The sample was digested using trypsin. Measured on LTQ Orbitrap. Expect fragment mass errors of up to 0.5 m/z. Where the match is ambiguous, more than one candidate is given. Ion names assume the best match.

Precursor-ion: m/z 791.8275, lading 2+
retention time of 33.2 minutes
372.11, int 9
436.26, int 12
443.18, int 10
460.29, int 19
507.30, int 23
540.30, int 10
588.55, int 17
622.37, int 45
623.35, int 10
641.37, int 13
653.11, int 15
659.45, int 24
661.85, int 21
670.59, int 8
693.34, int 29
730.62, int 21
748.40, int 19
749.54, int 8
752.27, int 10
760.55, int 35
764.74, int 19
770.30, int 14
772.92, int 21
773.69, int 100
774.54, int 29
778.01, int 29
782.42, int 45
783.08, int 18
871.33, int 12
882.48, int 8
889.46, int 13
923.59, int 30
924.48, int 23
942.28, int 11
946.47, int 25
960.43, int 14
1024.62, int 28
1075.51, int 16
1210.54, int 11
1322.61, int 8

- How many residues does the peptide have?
  A total of 14 residues.

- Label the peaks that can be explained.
  460.29 (y4), 588.55 (y5 +Q), 659.45 (y6 +A), 760.55 (y7 +T), 889.46 (y8 +E), 946.47 (y9 +G), 1075.51 (y10 +E), 1322.61 (y12 +SC[+57.0215]), 661.85 (y12²⁺), 641.37 (y6-H2O), 782.42 (parent-H2O²⁺)

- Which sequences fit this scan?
    MESC[+57.0215]EGETAQGLDR	confident

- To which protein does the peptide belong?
  MKIAA3013 protein (Scaf11, Q6ZPE9), residues 639 to 652.